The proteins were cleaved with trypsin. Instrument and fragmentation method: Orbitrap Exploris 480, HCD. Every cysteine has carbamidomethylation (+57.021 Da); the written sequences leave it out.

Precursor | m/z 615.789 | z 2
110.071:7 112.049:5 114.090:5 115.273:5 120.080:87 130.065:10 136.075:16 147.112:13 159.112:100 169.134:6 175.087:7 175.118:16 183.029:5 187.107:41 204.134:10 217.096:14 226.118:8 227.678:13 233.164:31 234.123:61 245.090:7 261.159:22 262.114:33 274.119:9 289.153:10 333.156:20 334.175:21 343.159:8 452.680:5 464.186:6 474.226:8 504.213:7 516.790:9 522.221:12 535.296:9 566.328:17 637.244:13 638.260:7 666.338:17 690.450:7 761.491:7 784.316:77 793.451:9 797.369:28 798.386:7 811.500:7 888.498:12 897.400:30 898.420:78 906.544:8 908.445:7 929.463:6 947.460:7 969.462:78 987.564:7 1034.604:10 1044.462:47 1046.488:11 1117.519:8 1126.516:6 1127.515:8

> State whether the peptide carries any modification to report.
No reportable modification.

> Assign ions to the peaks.
- immonium F, 120.080
- y7, 898.420
- y8, 969.462
- a2, 234.123
- b2, 262.114
- y6, 797.369
- b3, 333.156
- y5, 666.338
- y1, 175.118
- y4, 535.296
- b2-NH3, 245.090

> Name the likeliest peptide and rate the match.
NFATMMNFVR
Chance of being right: 99%
Also possible: none

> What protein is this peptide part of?
Integrin alpha-X (ITGAX, P20702), residues 166 to 175.